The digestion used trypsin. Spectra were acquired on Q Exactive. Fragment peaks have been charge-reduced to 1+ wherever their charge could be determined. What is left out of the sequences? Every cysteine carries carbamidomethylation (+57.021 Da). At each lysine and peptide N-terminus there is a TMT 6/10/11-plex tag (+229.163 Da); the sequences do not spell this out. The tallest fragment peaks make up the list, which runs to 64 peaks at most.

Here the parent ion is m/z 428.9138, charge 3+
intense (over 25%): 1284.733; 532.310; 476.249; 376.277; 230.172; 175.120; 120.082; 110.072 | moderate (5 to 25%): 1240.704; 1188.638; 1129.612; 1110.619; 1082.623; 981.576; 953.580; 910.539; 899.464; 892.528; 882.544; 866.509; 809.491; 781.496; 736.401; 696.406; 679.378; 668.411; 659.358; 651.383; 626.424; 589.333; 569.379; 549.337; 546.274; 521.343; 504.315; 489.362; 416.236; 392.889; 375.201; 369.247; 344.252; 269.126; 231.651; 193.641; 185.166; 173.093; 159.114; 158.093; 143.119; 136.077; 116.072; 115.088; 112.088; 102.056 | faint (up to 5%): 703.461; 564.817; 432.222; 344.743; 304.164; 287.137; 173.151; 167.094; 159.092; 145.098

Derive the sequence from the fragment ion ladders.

The precursor ion (m/z 428.9138, charge 3+) has a neutral mass of 1283.720 Da.

Take water plus a proton (19.018) as the start and read the y series from the C-terminus:
y1 175.120: +156.102 = R
y2 304.164: +129.044 = E
y3 375.201: +71.037 = A
y4 476.249: +101.048 = T
y5 589.333: +113.084 = L/I
y6 736.401: +147.068 = F
y7 899.464: +163.063 = Y
From the last y ion to the intact peptide (MH+): 385.26 = R with the terminal +229.16

In the b series, reading runs from the N-terminus and begins at a proton (1.007):
b2 549.337: +548.330 = possibly R + Y, after taking off the terminal +229.16 (order not shown)
b3 696.406: +147.069 = F
b4 809.491: +113.085 = L/I
b5 910.539: +101.048 = T
b6 981.576: +71.037 = A
b7 1110.619: +129.043 = E
The gap from the last b ion to the whole peptide (MH+, less water) is 156.10, which corresponds to R

The spectrum matches RYFITAER, whose calculated mass is 1283.719 Da. The ladders do not distinguish L from I.

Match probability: 99%
Peaks accounted for: y1 at 175.120 | y2 at 304.164 | y3 at 375.201 | y4 at 476.249 | y5 at 589.333 | y6 at 736.401 | y7 at 899.464 | b1²⁺ at 193.641 | b2 at 549.337 | b3 at 696.406 | b4 at 809.491 | b5 at 910.539 | b6 at 981.576 | b7 at 1110.619 | y1-NH3 at 158.093 | y2-NH3 at 287.137 | b2-NH3 at 532.310 | b3-NH3 at 679.378 | b5-H2O at 892.528 | a2 at 521.343 | a3 at 668.411 | a4 at 781.496 | a5 at 882.544 | a6 at 953.580 | a7 at 1082.623 | precursor at 1284.733 | internal TA-CO at 145.098 | internal TA at 173.093 | imm(E) at 102.056 | imm(R-NH3) at 112.088 | imm(F) at 120.082 | imm(Y) at 136.077 | whole tag at 230.172